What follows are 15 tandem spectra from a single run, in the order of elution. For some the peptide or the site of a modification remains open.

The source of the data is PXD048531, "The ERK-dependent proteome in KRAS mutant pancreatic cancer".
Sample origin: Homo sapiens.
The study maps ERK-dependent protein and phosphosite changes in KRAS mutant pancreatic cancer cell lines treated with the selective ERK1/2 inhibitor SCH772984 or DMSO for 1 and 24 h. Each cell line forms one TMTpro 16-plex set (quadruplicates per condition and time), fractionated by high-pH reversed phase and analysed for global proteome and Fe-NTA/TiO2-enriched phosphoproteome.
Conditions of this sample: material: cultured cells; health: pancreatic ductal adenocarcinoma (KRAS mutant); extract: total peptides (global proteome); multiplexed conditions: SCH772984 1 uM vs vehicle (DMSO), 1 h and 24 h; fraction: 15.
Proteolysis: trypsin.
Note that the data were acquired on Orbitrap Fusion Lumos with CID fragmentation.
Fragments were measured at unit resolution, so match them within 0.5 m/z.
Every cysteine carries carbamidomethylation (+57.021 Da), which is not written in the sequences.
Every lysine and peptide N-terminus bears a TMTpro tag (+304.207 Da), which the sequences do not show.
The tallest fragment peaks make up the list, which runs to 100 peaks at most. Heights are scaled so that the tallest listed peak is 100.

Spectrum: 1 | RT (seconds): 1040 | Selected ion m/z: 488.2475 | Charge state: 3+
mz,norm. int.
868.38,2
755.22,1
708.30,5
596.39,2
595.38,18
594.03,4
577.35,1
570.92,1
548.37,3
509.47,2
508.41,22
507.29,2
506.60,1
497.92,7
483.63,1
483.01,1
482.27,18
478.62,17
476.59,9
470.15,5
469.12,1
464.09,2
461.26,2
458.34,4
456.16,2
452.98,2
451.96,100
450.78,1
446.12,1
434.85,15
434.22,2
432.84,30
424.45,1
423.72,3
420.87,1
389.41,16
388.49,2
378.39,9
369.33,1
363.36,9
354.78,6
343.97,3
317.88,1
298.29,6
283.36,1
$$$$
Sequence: DQCCSGK
Est. probability: 0.95
Monoisotopic mass: 1461.7201 Da; Neutral mass: 1461.721 Da; Order not fixed by the main ion series: D1-Q2, G6-K7
Fragment ions: y2 508.41, y3 595.38, precursor-H2O^3 482.27, b5^2 478.62, b4^2 434.85, y4^2 378.39, b6-H2O^2 497.92, y3^2 298.29, b3 708.30, y5^2 458.34, b2 548.37, y2 M+1 509.47, y3 M+1 596.39

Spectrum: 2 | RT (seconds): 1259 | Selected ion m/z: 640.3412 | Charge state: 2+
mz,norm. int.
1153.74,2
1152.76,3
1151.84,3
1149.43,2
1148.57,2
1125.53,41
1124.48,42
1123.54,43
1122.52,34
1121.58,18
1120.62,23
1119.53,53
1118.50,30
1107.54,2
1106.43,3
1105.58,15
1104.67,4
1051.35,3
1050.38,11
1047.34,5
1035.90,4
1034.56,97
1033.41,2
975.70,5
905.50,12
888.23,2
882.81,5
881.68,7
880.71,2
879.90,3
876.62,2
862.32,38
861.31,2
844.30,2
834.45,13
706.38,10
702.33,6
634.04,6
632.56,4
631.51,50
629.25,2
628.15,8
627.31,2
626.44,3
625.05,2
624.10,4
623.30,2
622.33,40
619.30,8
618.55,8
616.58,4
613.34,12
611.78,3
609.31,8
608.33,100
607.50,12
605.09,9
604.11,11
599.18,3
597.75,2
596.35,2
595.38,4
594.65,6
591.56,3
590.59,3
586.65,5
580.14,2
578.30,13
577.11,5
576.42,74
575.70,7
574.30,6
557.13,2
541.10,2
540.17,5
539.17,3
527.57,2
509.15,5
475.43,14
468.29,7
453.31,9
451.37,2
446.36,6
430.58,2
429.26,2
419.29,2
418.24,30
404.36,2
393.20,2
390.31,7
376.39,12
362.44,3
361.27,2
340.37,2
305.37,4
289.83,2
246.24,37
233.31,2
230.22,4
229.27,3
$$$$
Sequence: LCQQAEAR
Est. probability: 0.99
Monoisotopic mass: 1278.6675 Da; Neutral mass: 1278.668 Da; Order not fixed by the main ion series: none
Fragment ions: b6 1034.56, precursor-H2O^2 631.51, y7 862.32, y2 246.24, b1 418.24, b7 1105.58, b4 834.45, b2 578.30, b5 905.50, b3 706.38, a1 390.31, y6 702.33, y5 574.30, y4 446.36, b7 M+1 1106.43, b1 M+1 419.29

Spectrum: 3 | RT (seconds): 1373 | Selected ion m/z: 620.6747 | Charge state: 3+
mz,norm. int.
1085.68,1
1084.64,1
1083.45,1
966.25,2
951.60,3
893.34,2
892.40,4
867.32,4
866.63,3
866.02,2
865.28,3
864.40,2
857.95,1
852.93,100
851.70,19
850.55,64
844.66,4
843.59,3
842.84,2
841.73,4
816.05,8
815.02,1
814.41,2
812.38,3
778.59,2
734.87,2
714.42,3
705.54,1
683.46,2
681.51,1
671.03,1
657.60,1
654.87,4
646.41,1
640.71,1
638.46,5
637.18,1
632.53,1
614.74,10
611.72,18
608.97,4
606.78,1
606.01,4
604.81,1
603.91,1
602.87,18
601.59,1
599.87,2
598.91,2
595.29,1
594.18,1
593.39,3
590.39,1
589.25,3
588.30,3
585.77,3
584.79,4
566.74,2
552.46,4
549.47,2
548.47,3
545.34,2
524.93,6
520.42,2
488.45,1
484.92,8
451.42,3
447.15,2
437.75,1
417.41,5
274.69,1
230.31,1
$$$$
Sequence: SQYERPNETK
Est. probability: 0.90
Monoisotopic mass: 1859.0034 Da; Neutral mass: 1859.002 Da; Order not fixed by the main ion series: S1-Y3, P6-E8
Fragment ions: precursor-H2O^3 614.74, b5^2 484.92, b8^2 654.87, y5 892.40, y2 552.46, y7^2 589.25, b4 812.38, y1 451.42, y5 M+1 893.34

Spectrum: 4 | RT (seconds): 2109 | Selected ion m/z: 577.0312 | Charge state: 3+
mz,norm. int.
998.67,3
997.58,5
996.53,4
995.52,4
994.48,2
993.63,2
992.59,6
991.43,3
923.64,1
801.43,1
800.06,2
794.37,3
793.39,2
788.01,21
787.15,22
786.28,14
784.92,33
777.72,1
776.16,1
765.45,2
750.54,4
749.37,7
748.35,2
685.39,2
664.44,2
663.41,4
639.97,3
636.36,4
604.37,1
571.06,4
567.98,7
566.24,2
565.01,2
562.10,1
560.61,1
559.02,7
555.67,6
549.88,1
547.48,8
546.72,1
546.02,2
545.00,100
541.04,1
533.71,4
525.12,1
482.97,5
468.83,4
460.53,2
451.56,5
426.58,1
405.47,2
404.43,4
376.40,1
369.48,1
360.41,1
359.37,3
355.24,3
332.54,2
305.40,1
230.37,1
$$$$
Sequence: KQVENAK
Est. probability: 0.35
Could also be: KGGIEGGAK [0.30]; anything else [0.35]
Neutral mass: 1728.072 Da
Fragment ions under the best match: b4^2 547.48, y6 992.59, b3^2 482.97, y3 636.36, b6^2 639.97, y4 765.45, y6 M+1 993.63

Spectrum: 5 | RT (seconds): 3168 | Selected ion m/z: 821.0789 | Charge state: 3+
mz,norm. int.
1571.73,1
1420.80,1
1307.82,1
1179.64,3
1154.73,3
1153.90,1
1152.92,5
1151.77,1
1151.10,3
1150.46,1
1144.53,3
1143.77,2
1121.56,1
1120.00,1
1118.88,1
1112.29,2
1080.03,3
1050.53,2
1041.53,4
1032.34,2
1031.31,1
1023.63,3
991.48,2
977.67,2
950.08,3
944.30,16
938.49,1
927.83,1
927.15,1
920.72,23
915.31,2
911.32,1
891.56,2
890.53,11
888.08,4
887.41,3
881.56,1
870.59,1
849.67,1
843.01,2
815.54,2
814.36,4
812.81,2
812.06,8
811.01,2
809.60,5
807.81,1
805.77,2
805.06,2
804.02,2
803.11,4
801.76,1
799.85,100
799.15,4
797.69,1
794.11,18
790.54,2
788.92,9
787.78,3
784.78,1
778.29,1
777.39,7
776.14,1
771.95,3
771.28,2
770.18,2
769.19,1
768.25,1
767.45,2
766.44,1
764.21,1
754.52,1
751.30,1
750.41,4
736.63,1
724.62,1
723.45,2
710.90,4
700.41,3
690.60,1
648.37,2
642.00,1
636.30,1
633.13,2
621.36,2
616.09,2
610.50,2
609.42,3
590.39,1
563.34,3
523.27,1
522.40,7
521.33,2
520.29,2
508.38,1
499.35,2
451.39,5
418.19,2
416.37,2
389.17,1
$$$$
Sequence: SQQEICEQLNINHM(ox)IQR
Est. probability: 0.90
Monoisotopic mass: 2460.2174 Da; Neutral mass: 2460.215 Da; Order not fixed by the main ion series: S1-E4, N10-I11
Fragment ions: b5 890.53, b4 777.39, y6 814.36, y8 1041.53, b9^2 710.90, b14^2 1023.63, b16^2 1144.53, b7 1179.64, y9 1154.73, b15^2 1080.03, y4 563.34, y5 700.41, b13^2 950.08, y13^2 843.01, b6 1050.53, b5 M+1 891.56, b4 M+1 778.29

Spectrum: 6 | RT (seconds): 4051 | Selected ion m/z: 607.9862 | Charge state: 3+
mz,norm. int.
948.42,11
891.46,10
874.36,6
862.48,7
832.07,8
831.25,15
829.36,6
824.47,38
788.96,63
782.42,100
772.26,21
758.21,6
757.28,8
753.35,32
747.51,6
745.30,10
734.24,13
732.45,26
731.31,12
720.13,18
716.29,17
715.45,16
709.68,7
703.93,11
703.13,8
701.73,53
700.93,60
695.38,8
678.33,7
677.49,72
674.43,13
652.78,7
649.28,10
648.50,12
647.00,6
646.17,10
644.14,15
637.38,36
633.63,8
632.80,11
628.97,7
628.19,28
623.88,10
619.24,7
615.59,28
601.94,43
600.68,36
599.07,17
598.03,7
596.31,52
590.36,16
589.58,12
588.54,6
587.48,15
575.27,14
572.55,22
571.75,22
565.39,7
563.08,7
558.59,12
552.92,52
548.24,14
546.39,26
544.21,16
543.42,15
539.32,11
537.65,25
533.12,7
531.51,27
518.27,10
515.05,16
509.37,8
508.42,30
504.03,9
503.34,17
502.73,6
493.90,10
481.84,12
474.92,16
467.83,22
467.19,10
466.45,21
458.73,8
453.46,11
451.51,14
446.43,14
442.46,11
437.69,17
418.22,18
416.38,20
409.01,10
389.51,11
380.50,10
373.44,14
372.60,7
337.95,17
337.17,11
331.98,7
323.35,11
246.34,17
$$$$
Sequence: GALGAAEGCSLDGLAR
Est. probability: 0.90
Monoisotopic mass: 1820.9375 Da; Neutral mass: 1820.937 Da; Order not fixed by the main ion series: G1-A5, C9-L11
Fragment ions: b14^2 788.96, b15^2 824.47, b11-H2O^2 637.38, y5 531.51, b13^2 732.45, b3 or b9^2 546.39, y4 416.38, y2 246.34, y9^2 474.92, y8^2 446.43, b5 674.43, y7 or y15^2 731.31, y9 948.42, b12^2 703.93, y10^2 539.32, y8 891.46

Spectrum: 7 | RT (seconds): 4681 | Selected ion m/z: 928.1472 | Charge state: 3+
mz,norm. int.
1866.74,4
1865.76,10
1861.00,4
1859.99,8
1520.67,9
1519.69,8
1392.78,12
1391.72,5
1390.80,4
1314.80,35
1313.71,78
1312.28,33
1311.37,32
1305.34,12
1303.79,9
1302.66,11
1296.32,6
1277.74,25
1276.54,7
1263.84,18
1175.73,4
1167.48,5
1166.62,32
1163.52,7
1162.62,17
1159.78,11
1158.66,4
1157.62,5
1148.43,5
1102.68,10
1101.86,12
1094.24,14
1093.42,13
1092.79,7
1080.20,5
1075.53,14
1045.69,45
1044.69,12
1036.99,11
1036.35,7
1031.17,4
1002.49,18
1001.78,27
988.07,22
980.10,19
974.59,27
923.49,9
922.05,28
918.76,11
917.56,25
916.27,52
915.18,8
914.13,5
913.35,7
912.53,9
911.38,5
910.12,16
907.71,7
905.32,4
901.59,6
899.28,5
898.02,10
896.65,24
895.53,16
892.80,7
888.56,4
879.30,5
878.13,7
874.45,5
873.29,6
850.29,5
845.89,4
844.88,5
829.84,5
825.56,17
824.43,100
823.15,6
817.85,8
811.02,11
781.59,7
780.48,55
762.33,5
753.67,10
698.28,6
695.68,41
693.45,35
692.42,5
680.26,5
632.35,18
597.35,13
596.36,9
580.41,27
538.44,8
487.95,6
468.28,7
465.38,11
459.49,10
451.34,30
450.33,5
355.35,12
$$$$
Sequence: CMVEVPQELETSTGHSLEK
Est. probability: 0.99
Monoisotopic mass: 2781.4174 Da; Neutral mass: 2781.420 Da; Order not fixed by the main ion series: P6-E8
Fragment ions: b4 824.43, y4 780.48, b16^2 1045.69, b9^2 695.68, y3 693.45, b18^2 1166.62, y1 451.34, y2 580.41, y6 974.59, y5 917.56, b8 1277.74, y15^2 980.10, y9^2 632.35, y9 1263.84, y8 1162.62, b4 M+1 825.56, a5 895.53, y17^2 1094.24, y7 1075.53, y16^2 1044.69, y10 1392.78, b1 or y10^3 465.38, b11^2 811.02, b16-NH3^2 or b16-H2O^2 1036.99, y18^2 1159.78, y5^2 459.49, y11^2 753.67, b2 596.36, b5 923.49, b10 M+1 1520.67, y7^2 538.44, y14 1859.99, b10 1519.69, y8 M+1 1163.52, y4 M+1 781.59, y6^2 487.95, b18-H2O^2 1157.62, y14 M+1 1861.00, b9 1390.80

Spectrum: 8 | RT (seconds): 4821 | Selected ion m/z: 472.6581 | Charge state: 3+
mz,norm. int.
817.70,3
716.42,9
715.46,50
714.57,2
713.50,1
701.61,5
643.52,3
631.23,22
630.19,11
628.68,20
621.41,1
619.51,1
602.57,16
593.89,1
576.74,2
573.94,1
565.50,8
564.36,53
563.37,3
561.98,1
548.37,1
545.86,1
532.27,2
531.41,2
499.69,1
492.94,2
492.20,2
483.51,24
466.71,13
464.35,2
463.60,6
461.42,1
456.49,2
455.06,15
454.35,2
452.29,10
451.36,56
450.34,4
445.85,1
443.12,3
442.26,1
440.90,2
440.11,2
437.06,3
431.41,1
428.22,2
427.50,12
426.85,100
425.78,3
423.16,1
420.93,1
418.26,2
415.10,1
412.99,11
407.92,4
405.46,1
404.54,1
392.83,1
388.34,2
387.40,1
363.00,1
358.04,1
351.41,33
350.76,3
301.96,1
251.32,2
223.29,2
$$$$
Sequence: ALLIHLK
Est. probability: 0.98
Monoisotopic mass: 1414.9521 Da; Neutral mass: 1414.952 Da; Order not fixed by the main ion series: A1-L3
Fragment ions: b5^2 426.85, y1 451.36, y2 564.36, b4 715.46, y3^2 351.41, b6^2 483.51, b3 602.57, precursor-H2O^3 466.71, y1 M+1 452.29, b4 M+1 716.42, y2 M+1 565.50, y3 701.61, y4^2 407.92

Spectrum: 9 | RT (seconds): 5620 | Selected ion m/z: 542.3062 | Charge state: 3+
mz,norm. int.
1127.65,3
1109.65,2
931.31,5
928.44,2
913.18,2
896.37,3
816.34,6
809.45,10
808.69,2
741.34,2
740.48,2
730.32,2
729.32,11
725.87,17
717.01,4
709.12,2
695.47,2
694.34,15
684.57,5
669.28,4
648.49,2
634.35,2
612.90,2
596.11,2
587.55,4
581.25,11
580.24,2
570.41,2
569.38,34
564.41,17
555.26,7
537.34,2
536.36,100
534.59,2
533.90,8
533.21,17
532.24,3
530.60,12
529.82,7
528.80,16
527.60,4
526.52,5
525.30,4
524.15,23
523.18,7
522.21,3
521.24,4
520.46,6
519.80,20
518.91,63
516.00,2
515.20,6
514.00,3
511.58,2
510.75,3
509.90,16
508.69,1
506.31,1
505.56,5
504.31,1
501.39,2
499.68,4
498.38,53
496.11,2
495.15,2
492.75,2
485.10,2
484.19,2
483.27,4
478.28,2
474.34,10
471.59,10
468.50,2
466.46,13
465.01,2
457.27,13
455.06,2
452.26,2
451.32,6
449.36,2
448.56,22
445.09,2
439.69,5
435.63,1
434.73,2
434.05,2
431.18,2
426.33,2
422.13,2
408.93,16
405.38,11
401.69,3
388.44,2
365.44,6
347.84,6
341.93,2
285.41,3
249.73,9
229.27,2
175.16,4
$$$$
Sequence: YLLDSCAPLLR
Est. probability: 0.99
Monoisotopic mass: 1623.8979 Da; Neutral mass: 1623.897 Da; Order not fixed by the main ion series: Y1-L2
Fragment ions: precursor-H2O^3 536.36, y4 498.38, y5 569.38, b5^2 448.56, b7^2 564.41, b10^2 725.87, y7^2 408.93, b6^2 528.80, b3 694.34, y8-H2O^2 457.27, y8^2 466.46, y6 729.32, b4^2 405.38, b2 581.25, b4 809.45, y4^2 249.73, y7 816.34, y8 931.31, y1 175.16, b5 896.37, b7 1127.65, y5 M+1 570.41, b8^2 612.90, b3 M+1 695.47, y6 M+1 730.32

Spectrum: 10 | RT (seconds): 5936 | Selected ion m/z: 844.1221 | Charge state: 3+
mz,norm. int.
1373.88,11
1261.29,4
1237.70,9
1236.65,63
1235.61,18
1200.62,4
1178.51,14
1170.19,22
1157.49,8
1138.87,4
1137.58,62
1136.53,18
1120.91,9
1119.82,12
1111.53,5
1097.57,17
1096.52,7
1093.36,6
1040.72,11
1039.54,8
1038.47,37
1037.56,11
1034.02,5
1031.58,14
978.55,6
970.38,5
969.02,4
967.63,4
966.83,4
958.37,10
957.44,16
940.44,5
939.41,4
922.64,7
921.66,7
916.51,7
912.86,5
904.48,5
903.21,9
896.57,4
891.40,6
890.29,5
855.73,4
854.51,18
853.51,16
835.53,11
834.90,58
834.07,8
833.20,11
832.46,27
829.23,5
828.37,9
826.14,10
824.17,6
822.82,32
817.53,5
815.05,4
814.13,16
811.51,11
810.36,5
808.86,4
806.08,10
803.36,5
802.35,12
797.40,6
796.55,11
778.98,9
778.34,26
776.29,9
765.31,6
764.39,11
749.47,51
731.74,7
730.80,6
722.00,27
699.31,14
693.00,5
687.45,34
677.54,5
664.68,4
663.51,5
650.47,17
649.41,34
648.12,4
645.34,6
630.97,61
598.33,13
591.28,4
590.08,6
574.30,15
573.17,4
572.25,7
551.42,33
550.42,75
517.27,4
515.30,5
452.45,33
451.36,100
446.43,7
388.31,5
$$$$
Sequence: TQEIQENLLSLEETM(ox)K
Est. probability: 0.99
Monoisotopic mass: 2529.3493 Da; Neutral mass: 2529.344 Da; Order not fixed by the main ion series: T1-E3, N7-L8, S10-L11
Fragment ions: y1 451.36, b8^2 630.97, y10^2 749.47, b9^2 687.45, y1 M+1 452.45, b10-H2O^2 722.00, y11^2 814.13, y5 957.44, b15-H2O^2 1031.58, y3 699.31, y2 598.33, b9 1373.88, b15^2 1040.72, y4-NH3 811.51, y5 M+1 958.37, y4 828.37, b4 776.29, y7 1157.49, b13^2 916.51, b3-H2O 645.34, b5 904.48, y4 M+1 829.23, b3 663.51, y5-NH3 940.44

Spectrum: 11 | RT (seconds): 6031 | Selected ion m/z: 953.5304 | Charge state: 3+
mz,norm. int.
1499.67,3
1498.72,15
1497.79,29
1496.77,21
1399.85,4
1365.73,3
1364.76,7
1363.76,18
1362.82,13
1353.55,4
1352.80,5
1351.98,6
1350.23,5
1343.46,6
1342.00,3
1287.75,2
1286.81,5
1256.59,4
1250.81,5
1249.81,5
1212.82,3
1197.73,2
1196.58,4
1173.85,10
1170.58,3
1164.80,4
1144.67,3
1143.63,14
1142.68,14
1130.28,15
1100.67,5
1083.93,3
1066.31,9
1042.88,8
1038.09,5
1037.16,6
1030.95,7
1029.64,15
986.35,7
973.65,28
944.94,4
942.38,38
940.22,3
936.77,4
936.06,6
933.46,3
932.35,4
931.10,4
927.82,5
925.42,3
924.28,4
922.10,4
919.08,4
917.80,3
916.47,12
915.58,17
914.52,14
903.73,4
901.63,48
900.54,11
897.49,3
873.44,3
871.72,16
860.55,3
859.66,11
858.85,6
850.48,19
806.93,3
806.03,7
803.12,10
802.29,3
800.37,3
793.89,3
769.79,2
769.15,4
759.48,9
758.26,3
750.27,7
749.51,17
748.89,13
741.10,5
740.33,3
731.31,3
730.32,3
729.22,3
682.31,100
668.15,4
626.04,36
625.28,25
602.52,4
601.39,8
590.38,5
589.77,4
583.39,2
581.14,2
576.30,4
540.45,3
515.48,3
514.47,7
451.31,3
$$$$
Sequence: GRPYTLSVALPGSILDNAQSPELR
Est. probability: 0.99
Monoisotopic mass: 2857.5622 Da; Neutral mass: 2857.569 Da; Order not fixed by the main ion series: G1-A9, G12-I14, A18-Q19, S20-R24
Fragment ions: b10^2 682.31, b9^2 625.28, y14 1496.77, b14-NH3^2 or b14-H2O^2 850.48, b15^2 915.58, y9 1029.64, y8 914.52, y10 1142.68, y14^2 748.89, b10 1362.82, y5 601.39, b9 1249.81, y5 M+1 602.52, y13 1399.85, y8-NH3 897.49, y7 800.37, y5-H2O 583.39

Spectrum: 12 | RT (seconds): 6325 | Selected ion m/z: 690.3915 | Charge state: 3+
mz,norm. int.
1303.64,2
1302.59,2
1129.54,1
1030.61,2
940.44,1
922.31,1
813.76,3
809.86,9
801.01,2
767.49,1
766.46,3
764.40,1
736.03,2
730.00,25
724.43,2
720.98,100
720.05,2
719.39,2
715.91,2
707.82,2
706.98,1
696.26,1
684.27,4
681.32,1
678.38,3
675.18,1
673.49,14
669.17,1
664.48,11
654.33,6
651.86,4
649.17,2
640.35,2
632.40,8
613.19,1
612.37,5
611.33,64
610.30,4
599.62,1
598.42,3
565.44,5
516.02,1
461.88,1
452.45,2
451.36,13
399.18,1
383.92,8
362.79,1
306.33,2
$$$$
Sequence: TIIPWDVDTICK
Est. probability: 0.99
Monoisotopic mass: 2068.1524 Da; Neutral mass: 2068.153 Da; Order not fixed by the main ion series: T1-I3, P4-D6, D8-T9
Fragment ions: b10-H2O^2 720.98, y2 611.33, b10^2 730.00, b9^2 673.49, y1 451.36, b9-H2O^2 664.48, b11^2 809.86, b3 632.40, y2 M+1 612.37, b7^2 565.44, y3 724.43, y9^2 719.39, b6 1030.61, y1 M+1 452.45

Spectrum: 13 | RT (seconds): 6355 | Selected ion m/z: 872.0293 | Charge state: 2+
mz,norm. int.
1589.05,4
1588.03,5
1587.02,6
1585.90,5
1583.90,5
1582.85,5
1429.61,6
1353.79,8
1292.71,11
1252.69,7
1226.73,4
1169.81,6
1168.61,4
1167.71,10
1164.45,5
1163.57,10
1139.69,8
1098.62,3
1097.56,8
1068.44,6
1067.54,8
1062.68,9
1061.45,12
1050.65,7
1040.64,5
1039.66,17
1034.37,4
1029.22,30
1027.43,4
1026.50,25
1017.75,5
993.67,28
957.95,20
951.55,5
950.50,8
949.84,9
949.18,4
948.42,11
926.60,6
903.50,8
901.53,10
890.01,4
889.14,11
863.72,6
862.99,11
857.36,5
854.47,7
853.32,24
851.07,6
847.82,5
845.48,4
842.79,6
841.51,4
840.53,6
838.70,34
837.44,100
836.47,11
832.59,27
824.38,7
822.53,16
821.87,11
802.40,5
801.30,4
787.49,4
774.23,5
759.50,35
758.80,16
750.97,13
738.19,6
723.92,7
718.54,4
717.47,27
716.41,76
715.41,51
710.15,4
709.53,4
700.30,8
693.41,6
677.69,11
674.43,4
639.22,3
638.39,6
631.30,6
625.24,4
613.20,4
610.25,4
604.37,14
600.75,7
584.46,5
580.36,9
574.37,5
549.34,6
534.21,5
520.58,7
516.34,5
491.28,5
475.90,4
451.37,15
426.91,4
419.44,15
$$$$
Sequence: SVLIGEFLEK
Est. probability: 0.90
Monoisotopic mass: 1742.0475 Da; Neutral mass: 1742.044 Da; Order not fixed by the main ion series: S1-V2, G5-E6
Fragment ions: b4 717.47, y6 1026.50, y4-H2O 822.53, y1 451.37, b3 604.37, b9 1292.71, precursor-H2O^2 862.99, b8 1163.57, y2 580.36, b6 903.50, y7 1139.69, b7 1050.65, y8 1252.69, y4 840.53, y3 693.41, b8 M+1 1164.45, b2 491.28, b4 M+1 718.54, y6 M+1 1027.43, y4 M+1 841.51

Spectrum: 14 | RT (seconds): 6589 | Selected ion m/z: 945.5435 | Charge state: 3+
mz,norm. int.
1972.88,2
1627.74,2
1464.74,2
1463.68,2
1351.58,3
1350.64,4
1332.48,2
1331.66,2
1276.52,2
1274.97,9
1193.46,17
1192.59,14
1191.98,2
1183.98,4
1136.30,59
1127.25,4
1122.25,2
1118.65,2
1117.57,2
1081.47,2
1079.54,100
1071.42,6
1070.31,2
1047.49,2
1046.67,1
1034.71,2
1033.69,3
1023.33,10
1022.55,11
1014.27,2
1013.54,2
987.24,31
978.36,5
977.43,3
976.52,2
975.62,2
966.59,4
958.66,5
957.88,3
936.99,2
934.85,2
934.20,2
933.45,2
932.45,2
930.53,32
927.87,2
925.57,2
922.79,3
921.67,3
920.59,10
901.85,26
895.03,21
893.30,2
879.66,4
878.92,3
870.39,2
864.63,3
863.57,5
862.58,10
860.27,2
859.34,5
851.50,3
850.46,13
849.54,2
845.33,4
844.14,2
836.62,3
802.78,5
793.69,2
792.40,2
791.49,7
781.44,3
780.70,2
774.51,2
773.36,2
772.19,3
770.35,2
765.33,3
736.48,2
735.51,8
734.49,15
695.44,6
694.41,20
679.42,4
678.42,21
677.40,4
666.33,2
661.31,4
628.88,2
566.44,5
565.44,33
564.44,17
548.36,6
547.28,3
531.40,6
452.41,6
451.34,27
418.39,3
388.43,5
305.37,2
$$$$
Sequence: LLYPADTPVGNDQLLEILNK
Est. probability: 0.99
Monoisotopic mass: 2833.6086 Da; Neutral mass: 2833.609 Da; Order not fixed by the main ion series: P4-A5, D6-D12, Q13-L14, E16-I17
Fragment ions: b17^2 1079.54, y2 565.44, y15^2 987.24, y1 451.34, b14^2 901.85, y3 678.42, b3 694.41, b19^2 1192.59, y16^2 or b16^2 1022.55, y5 920.59, b5 862.58, y8 1274.97, b2 531.40, y1 M+1 452.41, y2-NH3 548.36, y2 M+1 566.44, b5 M+1 863.57, y3 M+1 679.42, y6 1033.69, y2-H2O 547.28, y5 M+1 921.67, b1 418.39, y6 M+1 1034.71

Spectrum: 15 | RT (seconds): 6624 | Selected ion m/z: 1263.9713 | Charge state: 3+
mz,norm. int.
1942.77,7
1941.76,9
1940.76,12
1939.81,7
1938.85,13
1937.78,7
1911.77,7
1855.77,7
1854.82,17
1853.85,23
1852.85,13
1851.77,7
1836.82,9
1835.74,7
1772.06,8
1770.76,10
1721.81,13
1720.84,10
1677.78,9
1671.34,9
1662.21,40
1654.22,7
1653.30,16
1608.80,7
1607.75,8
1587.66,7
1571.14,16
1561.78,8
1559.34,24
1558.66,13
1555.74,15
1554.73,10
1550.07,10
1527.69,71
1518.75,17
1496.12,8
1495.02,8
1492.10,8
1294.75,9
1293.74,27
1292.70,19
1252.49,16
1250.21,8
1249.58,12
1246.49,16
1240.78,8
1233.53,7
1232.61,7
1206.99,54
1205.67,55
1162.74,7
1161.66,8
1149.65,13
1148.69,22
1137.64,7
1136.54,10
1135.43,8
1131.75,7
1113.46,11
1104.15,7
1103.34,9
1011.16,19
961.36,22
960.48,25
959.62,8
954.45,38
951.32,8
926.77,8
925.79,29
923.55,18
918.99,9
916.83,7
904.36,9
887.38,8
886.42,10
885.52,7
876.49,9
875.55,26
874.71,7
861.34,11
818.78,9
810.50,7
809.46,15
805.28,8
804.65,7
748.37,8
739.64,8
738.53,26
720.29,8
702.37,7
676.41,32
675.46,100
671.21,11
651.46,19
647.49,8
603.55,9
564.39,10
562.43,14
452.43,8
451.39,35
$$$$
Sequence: EQLPPM(ox)SEDFLLDALSEDFSGPQNASSLK
Est. probability: 0.99
Monoisotopic mass: 3788.8952 Da; Neutral mass: 3788.892 Da; Order not fixed by the main ion series: E1-Q2, P4-E8, D9-L11, D13-A14, S16-E17, D18-F19, P22-Q23
Fragment ions: b3 675.46, y9 1205.67, b14^2 954.45, y1 451.39, b3 M+1 676.41, y4 738.53, y8 1148.69, y10 1292.70, y3 651.46, y6 923.55, y5 809.46, b2 562.43, y26^2 1558.66, y8 M+1 1149.65, b12 M+1 1721.81, b19^2 1249.58, y2 564.39, y12 1554.73, y14^2 886.42, b12 1720.84, y14 1770.76, y9^2 603.55, b19-H2O^2 1240.78, b11 1607.75, y1 M+1 452.43, y4 M+1 739.64, b8 1232.61, b11 M+1 1608.80, y8-NH3 1131.75, y5 M+1 810.50